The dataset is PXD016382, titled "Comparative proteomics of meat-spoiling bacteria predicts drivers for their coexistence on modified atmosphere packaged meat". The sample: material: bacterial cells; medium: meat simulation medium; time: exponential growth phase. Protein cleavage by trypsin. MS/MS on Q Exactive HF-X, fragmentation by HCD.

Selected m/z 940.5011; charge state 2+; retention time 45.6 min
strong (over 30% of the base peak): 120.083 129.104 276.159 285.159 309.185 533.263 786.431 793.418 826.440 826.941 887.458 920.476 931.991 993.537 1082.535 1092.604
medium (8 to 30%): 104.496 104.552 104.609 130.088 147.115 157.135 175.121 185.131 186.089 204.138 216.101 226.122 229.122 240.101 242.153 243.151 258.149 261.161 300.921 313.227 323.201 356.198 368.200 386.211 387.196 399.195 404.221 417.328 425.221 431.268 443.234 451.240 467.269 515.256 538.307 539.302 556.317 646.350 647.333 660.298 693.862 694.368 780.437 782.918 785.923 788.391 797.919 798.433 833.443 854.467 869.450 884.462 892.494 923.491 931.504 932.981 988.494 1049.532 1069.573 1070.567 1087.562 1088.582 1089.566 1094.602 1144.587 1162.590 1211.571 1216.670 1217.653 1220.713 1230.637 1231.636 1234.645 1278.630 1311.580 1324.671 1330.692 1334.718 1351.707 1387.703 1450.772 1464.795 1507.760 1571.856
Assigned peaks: 120.083 [imm. F], 129.104 [y1-H2O], 130.088 [y1-NH3], 147.115 [y1], 229.122 [b2], 258.149 [y2-H2O], 276.159 [y2], 386.211 [y3-H2O], 387.196 [y3-NH3], 399.195 [b4-H2O], 404.221 [y3], 515.256 [y4-H2O], 533.263 [y4], 646.350 [y5], 660.298 [b6], 782.918 [y13 2+], 788.391 [b7], 793.418 [y6], 826.440 [y14 2+], 826.941 [y14 2+ iso1], 869.450 [b8-H2O], 887.458 [b8], 892.494 [y7], 931.504 [precursor-H2O 2+], 931.991 [precursor-NH3 2+], 988.494 [b9], 993.537 [y8], 1069.573 [b10-H2O], 1070.567 [b10-H2O iso1], 1087.562 [b10], 1092.604 [y9], 1220.713 [y10], 1234.645 [b11], 1330.692 [b12-NH3]
Proposed peptide: LDSTENKVTVFIEQEK - 99%
PTMs: none | Elemental formula: C82H134N20O30 | Theoretical neutral mass: 1878.9575 Da | Bond coverage: 12 of 15